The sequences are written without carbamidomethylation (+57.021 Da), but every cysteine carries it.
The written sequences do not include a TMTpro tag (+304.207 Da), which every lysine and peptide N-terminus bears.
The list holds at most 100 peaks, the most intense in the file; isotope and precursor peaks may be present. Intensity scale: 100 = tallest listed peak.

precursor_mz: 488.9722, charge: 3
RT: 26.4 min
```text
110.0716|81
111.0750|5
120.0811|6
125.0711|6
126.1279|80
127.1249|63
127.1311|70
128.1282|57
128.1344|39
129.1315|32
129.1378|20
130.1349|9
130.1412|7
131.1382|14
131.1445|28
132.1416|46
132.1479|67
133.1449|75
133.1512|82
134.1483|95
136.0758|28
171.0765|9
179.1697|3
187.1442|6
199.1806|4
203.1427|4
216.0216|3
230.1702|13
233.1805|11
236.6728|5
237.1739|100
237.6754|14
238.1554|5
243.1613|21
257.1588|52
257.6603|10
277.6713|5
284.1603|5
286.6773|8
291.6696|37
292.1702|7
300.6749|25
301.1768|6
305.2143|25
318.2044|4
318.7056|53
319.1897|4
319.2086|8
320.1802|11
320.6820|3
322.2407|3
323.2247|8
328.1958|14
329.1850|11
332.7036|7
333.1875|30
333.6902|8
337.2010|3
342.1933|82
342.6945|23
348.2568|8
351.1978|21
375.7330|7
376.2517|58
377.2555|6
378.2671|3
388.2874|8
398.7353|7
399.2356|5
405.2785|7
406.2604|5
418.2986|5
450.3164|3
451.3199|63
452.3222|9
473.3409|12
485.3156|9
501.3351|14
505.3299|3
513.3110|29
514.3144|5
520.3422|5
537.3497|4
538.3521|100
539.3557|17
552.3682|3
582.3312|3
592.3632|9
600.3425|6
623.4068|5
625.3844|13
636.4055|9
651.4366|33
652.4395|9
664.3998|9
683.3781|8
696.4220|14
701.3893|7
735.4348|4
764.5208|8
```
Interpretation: AHSTLLSK (99%)
Modified residues: only the fixed ones | Monoisotopic mass: 1463.8957 Da | Matched intensity: 74% | Bond coverage: 7 of 7 | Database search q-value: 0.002 | Neutral mass: 1463.895 Da | Order not fixed by the main ion series: none
Fragment assignments: 451.3199 (y1), 538.3521 (y2), 651.4366 (y3), 764.5208 (y4), 318.2044 (y6+++), 376.2517 (b1), 513.3110 (b2), 257.1588 (b2++), 600.3425 (b3), 300.6749 (b3++), 701.3893 (b4), 351.1978 (b4++), 520.3422 (y2-H2O), 582.3312 (b3-H2O), 291.6696 (b3-H2O++), 683.3781 (b4-H2O), 342.1933 (b4-H2O++), 398.7353 (b5-H2O++), 348.2568 (a1), 485.3156 (a2), 110.0716 (imm. H), 305.2143 (cleaved tag), 126.1279 (tag reporter), 127.1249 (tag reporter), 127.1311 (tag reporter), 128.1282 (tag reporter), 128.1344 (tag reporter), 129.1315 (tag reporter), 129.1378 (tag reporter), 130.1349 (tag reporter), 130.1412 (tag reporter), 131.1382 (tag reporter), 131.1445 (tag reporter), 132.1416 (tag reporter), 132.1479 (tag reporter), 133.1449 (tag reporter), 133.1512 (tag reporter), 134.1483 (tag reporter), 111.0750 (imm. H isotope), 257.6603 (b2++ isotope), 292.1702 (b3-H2O++ isotope), 301.1768 (b3++ isotope), 342.6945 (b4-H2O++ isotope), 377.2555 (b1 isotope), 399.2356 (b5-H2O++ isotope), 452.3222 (y1 isotope), 514.3144 (b2 isotope), 539.3557 (y2 isotope), 652.4395 (y3 isotope)

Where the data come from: Source species: Homo sapiens. Recorded for this sample: material: cells; health: childhood B cell precursor acute lymphoblastic leukemia; extract: soluble protein after heat treatment; fraction: 56. Cleaved with trypsin. Acquisition: HCD on Q Exactive HF.